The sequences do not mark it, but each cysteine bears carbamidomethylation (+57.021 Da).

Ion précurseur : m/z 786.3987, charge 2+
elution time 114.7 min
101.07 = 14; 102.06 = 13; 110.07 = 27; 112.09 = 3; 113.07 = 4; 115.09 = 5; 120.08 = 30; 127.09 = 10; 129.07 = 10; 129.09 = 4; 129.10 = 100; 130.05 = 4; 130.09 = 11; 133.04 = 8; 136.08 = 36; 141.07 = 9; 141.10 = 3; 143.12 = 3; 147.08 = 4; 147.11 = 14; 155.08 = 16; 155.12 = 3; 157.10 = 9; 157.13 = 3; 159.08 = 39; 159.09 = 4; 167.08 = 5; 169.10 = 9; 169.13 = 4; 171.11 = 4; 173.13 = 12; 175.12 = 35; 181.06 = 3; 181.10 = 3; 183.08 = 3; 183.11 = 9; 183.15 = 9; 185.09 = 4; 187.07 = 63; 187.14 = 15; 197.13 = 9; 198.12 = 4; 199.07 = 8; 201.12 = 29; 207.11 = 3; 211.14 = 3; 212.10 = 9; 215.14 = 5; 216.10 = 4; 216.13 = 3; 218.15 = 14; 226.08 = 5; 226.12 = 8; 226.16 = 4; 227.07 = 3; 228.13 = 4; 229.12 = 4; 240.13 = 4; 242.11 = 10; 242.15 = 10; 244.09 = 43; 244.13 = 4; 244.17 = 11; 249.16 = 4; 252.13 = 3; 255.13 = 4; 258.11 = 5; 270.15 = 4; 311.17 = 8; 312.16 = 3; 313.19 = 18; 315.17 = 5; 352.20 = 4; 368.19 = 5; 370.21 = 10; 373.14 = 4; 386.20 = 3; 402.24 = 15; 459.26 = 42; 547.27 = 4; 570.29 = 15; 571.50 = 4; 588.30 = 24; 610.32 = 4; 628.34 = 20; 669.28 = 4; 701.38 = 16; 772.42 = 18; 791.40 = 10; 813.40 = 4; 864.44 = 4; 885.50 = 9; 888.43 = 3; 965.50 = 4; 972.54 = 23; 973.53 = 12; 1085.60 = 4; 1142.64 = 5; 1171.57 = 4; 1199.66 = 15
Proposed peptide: DAGEGGLSLAIEGPSKA
Probability correct: 99%
Monoisotopic mass: 1570.7839 Da; Precursor error: -0.6 ppm; Intensity explained: 41%; Bond coverage: 13 of 16; Species: Homo sapiens; Residues the ladder does not order: D1-A2, P14-S15, K16-A17
Explained peaks: Imm-E (102.06), a2 (159.08), b2 (187.07), y2-NH3 (201.12), a3 (216.10), y2 (218.15), b3-H2O (226.08), internal-GGL (228.13), internal-GPS (242.11), b3 (244.09), internal-AGE (258.11), internal-PSK (313.19), internal-GGLS (315.17), internal-GPSK (370.21), b4 (373.14), y4 (402.24), y5 (459.26), y6-H2O (570.29), y6 (588.30), b8-H2O (669.28), y7 (701.38), y8 (772.42), y9 (885.50), y10 (972.54), y11 (1085.60), y12 (1142.64), y13 (1199.66)

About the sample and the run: Sample: Homo sapiens. Peptide fragmentation: HCD.